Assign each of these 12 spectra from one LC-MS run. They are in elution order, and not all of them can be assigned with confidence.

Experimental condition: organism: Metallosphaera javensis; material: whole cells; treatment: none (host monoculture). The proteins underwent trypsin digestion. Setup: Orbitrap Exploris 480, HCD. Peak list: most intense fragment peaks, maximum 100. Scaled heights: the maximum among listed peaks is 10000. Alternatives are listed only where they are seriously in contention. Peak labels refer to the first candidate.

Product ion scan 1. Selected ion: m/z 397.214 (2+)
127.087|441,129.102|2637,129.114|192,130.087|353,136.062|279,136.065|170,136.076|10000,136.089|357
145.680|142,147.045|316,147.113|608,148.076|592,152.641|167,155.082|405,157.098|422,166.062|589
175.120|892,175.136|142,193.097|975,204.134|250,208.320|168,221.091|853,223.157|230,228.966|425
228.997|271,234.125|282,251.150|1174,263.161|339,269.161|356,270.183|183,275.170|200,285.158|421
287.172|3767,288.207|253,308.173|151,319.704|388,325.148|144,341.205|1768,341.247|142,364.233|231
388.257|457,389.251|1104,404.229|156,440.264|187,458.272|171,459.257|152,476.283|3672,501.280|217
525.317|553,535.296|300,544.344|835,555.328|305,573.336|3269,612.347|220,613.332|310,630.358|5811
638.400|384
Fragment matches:
y1 +R	175.120
y2 +L	288.207
y3 +T	389.251
y4 +S	476.283
y5 +P	573.336
y5++	287.172
y6 +G	630.358
b2 +YG	221.091
y4-H2O	458.272
y4-NH3	459.257
y5-H2O	555.328
y6-H2O	612.347
y6-NH3	613.332
a2	193.097
internal GP-CO	127.087
internal GP	155.082
immonium R	129.114
immonium Y	136.076
Candidate: YGPSTLR (prob. 0.98)

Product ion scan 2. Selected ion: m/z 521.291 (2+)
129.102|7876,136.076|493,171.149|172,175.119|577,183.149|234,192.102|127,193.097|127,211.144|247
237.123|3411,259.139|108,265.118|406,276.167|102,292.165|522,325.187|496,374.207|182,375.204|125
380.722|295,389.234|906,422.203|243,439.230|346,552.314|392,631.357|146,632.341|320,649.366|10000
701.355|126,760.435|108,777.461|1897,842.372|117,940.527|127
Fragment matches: no ion series assigned
Candidate: none found

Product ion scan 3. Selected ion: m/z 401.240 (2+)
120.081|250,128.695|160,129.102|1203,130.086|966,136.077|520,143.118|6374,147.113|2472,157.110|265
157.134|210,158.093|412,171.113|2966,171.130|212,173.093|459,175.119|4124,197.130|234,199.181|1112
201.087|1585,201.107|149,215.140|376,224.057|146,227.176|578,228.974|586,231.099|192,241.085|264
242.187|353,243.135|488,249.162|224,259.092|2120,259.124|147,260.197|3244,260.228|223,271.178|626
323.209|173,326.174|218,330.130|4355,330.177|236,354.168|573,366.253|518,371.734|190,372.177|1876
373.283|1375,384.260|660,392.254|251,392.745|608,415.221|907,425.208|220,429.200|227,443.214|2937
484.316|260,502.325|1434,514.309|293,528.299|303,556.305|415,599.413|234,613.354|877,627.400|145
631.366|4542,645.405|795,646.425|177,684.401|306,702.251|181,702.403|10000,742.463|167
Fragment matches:
y1 +K	147.113
y2 +I	260.197
y3 +I	373.283
y4 +E	502.325
y5 +E	631.366
y6 +A	702.403
b2 +VA	171.113
b4 +EE	429.200
y1-H2O	129.102
y1-NH3	130.086
y2-H2O	242.187
y4-H2O	484.316
y5-H2O	613.354
a2	143.118
internal AE-CO	173.093
internal II-CO	199.181
internal AE	201.087
internal EI-CO	215.140
internal II	227.176
internal EE-CO	231.099
internal EI	243.135
internal EE	259.092
internal AEE	330.130
internal EEI-H2O	354.168
internal EEI	372.177
internal AEEI	443.214
Candidate: VAEEIIK (prob. 0.98)

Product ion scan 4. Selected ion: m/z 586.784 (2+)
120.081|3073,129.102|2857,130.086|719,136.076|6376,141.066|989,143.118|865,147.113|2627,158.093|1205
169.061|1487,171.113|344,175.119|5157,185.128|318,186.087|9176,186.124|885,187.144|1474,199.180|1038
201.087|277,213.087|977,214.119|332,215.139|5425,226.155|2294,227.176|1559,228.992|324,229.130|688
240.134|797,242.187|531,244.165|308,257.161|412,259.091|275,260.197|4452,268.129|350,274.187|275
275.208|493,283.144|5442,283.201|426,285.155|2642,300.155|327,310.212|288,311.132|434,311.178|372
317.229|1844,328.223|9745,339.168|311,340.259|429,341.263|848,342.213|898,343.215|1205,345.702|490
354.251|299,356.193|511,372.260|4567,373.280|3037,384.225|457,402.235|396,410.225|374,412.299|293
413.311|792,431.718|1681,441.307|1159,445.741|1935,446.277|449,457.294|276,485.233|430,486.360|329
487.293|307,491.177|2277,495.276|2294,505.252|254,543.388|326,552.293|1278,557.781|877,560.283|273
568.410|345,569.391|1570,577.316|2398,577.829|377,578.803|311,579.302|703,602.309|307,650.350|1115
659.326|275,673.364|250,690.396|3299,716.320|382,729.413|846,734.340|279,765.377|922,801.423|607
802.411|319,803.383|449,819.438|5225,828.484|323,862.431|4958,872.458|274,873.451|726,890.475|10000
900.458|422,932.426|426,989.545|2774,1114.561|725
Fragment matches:
y1 +K	147.113
y2 +K	275.208
y3 +P	372.260
y4 +D	487.293
y5 +Y	650.350
y6 +D	765.377
y7 +P	862.431
y7++	431.718
y8++ +F	505.252
y1-H2O	129.102
y1-NH3	130.086
y3-H2O	354.251
a2	283.144
internal PDYD	491.177
internal PDYDPK	716.320
immonium F	120.081
immonium Y	136.076
Candidate: YFPDYDPKK (prob. 0.99)

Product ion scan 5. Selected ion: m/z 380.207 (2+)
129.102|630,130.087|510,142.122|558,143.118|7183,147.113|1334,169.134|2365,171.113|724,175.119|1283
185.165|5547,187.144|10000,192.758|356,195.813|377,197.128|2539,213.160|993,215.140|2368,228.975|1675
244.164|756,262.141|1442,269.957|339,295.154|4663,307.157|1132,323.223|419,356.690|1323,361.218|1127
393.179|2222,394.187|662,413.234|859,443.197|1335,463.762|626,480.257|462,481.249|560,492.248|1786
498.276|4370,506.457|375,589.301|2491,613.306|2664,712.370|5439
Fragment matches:
y1 +K	147.113
y2 +D	262.141
y3 +M	393.179
y4 +V	492.248
y5 +P	589.301
y5++	295.154
b2 +GI	171.113
b5 +PVM	498.276
b6 +D	613.306
y1-H2O	129.102
y1-NH3	130.087
a2	143.118
internal PV-CO	169.134
internal PV	197.128
internal PVMD	443.197
Candidate: GIPVMDK (prob. 0.80) / something unlisted (prob. 0.20)

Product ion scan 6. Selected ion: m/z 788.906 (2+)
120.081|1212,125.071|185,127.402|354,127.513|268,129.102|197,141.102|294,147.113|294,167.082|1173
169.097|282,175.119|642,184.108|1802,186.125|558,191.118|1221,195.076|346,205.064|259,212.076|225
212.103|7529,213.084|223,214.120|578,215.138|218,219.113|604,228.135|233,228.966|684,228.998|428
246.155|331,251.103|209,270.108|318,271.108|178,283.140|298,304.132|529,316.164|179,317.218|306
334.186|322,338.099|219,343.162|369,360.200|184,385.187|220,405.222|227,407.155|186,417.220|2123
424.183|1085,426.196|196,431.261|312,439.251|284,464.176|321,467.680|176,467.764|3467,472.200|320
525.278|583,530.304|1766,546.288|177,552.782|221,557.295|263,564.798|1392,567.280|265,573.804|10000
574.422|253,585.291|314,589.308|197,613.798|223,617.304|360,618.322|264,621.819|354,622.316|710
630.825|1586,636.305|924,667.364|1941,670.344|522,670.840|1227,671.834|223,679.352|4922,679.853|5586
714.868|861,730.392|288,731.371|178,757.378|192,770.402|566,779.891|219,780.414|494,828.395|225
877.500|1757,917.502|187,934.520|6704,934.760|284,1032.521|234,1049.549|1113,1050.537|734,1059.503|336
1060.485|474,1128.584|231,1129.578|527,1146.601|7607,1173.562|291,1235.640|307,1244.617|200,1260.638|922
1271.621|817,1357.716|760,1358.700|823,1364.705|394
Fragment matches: no ion series assigned
Candidate: unknown

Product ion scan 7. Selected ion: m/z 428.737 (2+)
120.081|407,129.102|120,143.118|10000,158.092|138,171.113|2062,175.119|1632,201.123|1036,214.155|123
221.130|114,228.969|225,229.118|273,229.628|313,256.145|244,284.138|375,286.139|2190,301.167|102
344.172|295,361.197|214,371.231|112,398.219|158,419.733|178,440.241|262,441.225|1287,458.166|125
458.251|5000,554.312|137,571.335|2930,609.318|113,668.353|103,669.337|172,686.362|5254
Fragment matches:
y1 +R	175.119
y2 +W	361.197
y3 +P	458.251
y4 +I	571.335
y5 +D	686.362
b2 +GI	171.113
b3 +D	286.139
y1-NH3	158.092
y2-NH3	344.172
y3-H2O	440.241
y3-NH3	441.225
y4-NH3	554.312
y5-H2O	668.353
y5-NH3	669.337
a2	143.118
precursor-H2O++	419.733
internal ID-CO	201.123
internal ID	229.118
internal PW-CO	256.145
internal PW	284.138
Candidate: GIDIPWR (prob. 0.90)

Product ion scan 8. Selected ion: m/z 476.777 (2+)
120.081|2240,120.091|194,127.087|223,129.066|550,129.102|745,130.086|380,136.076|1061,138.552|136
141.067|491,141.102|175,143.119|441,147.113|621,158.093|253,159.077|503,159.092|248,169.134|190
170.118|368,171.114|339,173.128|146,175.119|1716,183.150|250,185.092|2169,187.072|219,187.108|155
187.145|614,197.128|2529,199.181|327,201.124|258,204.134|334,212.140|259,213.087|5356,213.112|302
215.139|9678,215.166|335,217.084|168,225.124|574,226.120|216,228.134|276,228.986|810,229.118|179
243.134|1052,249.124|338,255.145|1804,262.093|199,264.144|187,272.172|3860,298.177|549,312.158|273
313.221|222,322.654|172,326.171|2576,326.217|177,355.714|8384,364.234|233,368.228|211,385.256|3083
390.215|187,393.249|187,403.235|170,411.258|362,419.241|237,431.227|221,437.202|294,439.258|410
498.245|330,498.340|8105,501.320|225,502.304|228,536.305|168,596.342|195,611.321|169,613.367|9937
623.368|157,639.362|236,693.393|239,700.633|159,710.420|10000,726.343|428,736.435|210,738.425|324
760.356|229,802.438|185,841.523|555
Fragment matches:
y1 +R	175.119
y2 +P	272.172
y3 +I	385.256
y4 +I	498.340
y5 +D	613.367
y6 +P	710.420
y6++	355.714
b2 +EL	243.134
y1-NH3	158.093
y2-NH3	255.145
y3-NH3	368.228
y5-NH3	596.342
y6-NH3	693.393
b2-H2O	225.124
b4-H2O	437.202
a2	215.139
internal PD-CO	185.092
internal DI-CO	201.124
internal PD	213.087
internal DI	229.118
internal LPD	326.171
internal LPDI	439.258
internal PDIIP	536.305
Candidate: ELPDIIPR (prob. 0.95)

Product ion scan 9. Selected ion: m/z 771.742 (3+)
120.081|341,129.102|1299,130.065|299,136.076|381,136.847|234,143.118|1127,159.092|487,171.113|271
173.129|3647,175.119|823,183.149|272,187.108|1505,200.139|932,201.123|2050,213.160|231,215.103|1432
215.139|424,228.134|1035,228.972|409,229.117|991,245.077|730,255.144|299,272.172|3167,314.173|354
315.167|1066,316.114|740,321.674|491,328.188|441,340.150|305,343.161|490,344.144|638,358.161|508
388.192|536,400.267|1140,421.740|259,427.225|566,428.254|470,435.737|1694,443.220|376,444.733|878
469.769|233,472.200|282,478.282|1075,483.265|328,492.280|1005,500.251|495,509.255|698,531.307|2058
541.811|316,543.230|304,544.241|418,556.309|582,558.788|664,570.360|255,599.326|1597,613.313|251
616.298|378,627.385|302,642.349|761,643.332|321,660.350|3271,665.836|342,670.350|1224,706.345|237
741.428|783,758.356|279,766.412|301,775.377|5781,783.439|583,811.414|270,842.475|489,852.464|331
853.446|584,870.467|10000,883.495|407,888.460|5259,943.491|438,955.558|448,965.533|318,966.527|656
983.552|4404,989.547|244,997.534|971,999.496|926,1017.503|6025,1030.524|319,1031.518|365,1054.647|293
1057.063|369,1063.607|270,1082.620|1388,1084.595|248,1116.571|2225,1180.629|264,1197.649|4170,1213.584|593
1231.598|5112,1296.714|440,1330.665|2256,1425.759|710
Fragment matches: no ion series assigned
Candidate: unknown

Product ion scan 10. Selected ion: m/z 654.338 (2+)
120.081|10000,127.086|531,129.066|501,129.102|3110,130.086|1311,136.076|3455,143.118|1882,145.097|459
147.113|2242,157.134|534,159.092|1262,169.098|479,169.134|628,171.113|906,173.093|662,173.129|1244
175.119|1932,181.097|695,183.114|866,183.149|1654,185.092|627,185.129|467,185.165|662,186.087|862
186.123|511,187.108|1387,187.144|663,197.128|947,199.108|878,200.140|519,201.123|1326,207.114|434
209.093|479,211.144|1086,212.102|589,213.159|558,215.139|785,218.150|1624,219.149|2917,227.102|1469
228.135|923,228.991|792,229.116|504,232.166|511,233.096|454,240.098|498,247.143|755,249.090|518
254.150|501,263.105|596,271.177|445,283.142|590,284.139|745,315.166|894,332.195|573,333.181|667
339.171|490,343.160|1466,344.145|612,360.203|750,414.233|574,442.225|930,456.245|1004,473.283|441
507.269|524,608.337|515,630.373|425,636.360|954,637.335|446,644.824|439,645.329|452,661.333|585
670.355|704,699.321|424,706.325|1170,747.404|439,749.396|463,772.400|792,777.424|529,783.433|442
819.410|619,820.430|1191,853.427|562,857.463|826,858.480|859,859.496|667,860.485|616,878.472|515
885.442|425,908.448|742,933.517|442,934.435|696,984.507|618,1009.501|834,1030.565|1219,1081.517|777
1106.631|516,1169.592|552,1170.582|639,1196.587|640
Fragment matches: no ion series assigned
Candidate: not identified

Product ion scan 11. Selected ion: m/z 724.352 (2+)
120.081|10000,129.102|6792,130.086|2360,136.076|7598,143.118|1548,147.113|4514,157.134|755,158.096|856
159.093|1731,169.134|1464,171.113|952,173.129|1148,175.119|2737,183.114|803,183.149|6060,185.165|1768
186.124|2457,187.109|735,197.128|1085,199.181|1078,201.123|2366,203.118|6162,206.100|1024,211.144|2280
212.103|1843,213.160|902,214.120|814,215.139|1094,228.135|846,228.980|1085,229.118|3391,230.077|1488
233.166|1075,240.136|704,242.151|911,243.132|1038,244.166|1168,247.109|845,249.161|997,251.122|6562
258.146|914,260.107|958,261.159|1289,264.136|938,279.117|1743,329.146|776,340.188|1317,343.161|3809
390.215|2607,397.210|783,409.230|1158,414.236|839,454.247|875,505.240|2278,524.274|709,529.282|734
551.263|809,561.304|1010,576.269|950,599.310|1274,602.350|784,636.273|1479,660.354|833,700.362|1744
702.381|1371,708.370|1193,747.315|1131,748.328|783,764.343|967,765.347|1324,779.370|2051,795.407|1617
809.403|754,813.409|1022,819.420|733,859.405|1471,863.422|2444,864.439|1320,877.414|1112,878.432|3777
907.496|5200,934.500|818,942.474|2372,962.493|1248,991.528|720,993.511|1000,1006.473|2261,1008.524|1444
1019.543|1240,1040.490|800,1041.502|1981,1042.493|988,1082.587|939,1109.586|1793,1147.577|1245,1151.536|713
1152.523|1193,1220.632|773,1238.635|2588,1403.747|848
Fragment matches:
y1 +K	147.113
y7	859.405
y8 +F	1006.473
b2 +ID	229.118
b3 +N	343.161
y1-H2O	129.102
y1-NH3	130.086
y5-CH4SO	561.304
y6-CH4SO	708.370
y7-CH4SO	795.407
y8-CH4SO	942.474
a2	201.123
immonium F	120.081
Candidate: IDNVFSFMM[Oxidation]TVK (prob. 0.40) / IDNVFSFM[Oxidation]MTVK (prob. 0.35) / something unlisted (prob. 0.25)

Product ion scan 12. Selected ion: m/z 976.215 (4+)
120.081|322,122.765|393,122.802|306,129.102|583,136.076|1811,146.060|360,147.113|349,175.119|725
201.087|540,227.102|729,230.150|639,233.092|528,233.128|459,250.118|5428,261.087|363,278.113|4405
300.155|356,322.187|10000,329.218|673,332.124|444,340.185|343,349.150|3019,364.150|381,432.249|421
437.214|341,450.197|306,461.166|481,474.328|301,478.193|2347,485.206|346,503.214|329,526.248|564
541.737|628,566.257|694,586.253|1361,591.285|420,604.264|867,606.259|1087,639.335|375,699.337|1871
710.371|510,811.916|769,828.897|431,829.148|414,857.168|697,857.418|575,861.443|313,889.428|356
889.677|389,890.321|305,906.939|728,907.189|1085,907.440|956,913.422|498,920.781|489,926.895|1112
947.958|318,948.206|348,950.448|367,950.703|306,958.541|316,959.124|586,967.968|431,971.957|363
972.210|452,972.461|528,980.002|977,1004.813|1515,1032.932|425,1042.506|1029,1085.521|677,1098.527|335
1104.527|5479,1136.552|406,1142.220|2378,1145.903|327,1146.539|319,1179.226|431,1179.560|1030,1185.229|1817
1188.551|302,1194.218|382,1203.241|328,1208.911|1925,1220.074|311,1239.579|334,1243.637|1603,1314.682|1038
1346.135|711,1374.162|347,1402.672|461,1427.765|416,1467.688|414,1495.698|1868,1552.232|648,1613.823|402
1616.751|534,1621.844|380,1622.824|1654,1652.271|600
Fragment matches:
y1 +R	175.119
y2 +F	322.187
y3 +D	437.214
y4 +E	566.257
y8++	541.737
y9++ +E	606.259
y14++	926.895
y16++ +PD	1032.932
y22+++	920.781
y23+++ +D	959.124
y24+++ +H	1004.813
y25+++ +L	1042.506
y26+++ +E	1085.521
y27+++ +G	1104.527
y28+++ +I	1142.220
y29+++ +E	1185.229
y30+++ +A	1208.911
y30++++	906.939
b2 +NY	278.113
b3 +A	349.150
b4 +E	478.193
b30+++	1194.218
b2-NH3	261.087
b3-NH3	332.124
b4-NH3	461.166
b25-NH3++	1467.688
a2	250.118
a4	450.197
precursor-NH3++++	971.957
internal AE	201.087
internal EIG	300.155
internal YAE	364.150
immonium F	120.081
immonium Y	136.076
y30++++ 13C	907.189
y30++++ 13C2	907.440
precursor-NH3++++ 13C	972.210
precursor-NH3++++ 13C2	972.461
Candidate: NYAEIGELHDILLLSRPDYTVYDEMRNDEDFR (prob. 0.99)